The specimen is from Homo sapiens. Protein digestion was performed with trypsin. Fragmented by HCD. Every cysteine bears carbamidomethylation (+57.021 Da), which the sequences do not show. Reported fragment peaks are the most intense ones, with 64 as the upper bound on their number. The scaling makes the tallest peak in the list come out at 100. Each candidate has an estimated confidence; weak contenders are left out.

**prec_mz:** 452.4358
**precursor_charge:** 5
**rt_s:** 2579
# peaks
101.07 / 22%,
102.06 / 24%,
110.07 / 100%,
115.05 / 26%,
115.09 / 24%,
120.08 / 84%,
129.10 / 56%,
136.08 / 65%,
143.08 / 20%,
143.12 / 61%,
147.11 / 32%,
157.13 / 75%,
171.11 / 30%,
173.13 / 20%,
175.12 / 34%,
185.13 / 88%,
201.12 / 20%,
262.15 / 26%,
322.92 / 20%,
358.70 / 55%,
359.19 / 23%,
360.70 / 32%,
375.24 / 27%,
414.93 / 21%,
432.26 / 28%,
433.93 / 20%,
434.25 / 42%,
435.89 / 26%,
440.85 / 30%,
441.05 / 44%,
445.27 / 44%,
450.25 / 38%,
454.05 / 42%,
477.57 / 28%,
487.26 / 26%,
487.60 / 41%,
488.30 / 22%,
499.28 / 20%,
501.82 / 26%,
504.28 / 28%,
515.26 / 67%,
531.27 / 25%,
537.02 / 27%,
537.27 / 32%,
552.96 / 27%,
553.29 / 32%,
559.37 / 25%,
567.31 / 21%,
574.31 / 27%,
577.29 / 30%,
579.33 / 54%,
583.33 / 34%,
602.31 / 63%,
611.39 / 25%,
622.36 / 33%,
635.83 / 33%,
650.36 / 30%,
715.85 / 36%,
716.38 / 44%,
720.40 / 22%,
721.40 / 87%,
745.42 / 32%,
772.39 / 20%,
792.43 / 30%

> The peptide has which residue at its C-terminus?
R, that is, arginine.

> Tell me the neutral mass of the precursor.
The neutral mass is 2257.143 Da, from (m/z − 1.00728) × 5.

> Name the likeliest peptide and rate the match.
IRTCAILCHIYHHALHSR
Est. probability: 0.99

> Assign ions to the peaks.
175.12 → y(1) +R
262.15 → y(2) +S
583.33 → y(5) +ALH
720.40 → y(6) +H
360.70 → y(6)^2+
567.31 → y(9)^2+ +IYH
635.83 → y(10)^2+ +H
715.85 → y(11)^2+ +C
477.57 → y(11)^3+
772.39 → y(12)^2+ +L
515.26 → y(12)^3+
552.96 → y(13)^3+ +I
531.27 → b(4)
602.31 → b(5) +A
574.31 → a(5)
110.07 → immonium H
136.08 → immonium Y
553.29 → y(13)^3+ isotope

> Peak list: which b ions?
b4 and b5.